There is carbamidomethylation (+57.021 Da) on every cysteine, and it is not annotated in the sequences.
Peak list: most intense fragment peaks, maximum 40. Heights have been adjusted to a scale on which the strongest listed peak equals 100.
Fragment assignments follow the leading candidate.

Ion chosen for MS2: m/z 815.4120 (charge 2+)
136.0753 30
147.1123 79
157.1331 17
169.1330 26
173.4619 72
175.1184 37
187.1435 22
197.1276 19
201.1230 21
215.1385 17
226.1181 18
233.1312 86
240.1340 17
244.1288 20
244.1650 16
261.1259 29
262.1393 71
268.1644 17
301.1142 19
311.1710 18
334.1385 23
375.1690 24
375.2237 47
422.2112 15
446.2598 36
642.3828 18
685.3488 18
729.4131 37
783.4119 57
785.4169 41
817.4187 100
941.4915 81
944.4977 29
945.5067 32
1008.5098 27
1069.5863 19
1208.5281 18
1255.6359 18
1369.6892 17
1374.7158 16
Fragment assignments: [(147.1123, "y1"), (197.1276, "b2-CH4SO"), (233.1312, "a2"), (244.1288, "y2-H2O"), (261.1259, "b2"), (262.1393, "y2"), (268.1644, "internal-PVA"), (301.1142, "internal-NGE"), (311.1710, "b3-CH4SO"), (375.1690, "b3"), (375.2237, "y3"), (446.2598, "y4"), (642.3828, "y6"), (685.3488, "y13²⁺"), (729.4131, "y7"), (783.4119, "precursor-CH4SO²⁺"), (941.4915, "y9"), (1069.5863, "y10"), (1369.6892, "y13")]
Best hit: M[Oxidation]INGEKPDSPVALDK
Confidence in the match: 0.99
Modifications: oxidation on M1; Elemental formula: C69H116N18O25S; Precursor mass error: +0.9 ppm; Matched intensity: 54%; Order not fixed by the main ion series: M1-I2, G4-E5, P7-D8, P10-V11

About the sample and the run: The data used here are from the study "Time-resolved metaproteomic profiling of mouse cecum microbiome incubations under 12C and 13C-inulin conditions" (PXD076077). Digestion: trypsin. Peptides were fragmented with HCD and the spectra were recorded on Orbitrap Fusion.